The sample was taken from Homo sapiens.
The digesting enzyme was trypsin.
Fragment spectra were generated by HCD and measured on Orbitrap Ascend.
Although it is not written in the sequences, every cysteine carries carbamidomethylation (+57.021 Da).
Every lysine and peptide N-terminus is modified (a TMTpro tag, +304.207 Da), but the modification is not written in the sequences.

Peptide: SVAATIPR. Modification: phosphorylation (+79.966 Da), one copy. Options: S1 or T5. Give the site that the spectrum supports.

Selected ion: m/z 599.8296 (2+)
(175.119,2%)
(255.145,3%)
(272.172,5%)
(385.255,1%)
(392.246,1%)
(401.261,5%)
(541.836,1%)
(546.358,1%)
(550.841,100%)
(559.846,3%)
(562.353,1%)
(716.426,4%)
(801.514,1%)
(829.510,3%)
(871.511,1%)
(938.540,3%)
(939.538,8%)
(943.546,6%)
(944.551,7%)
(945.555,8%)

The site that agrees with b1 at 392.246 and b3 at 562.353 is T5 and not S1. Site assignment: T5 (SVAAT(ph)IPR).

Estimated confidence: almost certain, 99%
Peak annotations:
ion	m/z
y1	175.119
y2-NH3	255.145
y2	272.172
y3	385.255
b1	392.246
prec-H3PO4++	550.841
b3	562.353
b5-H3PO4	716.426
b6-H3PO4	829.510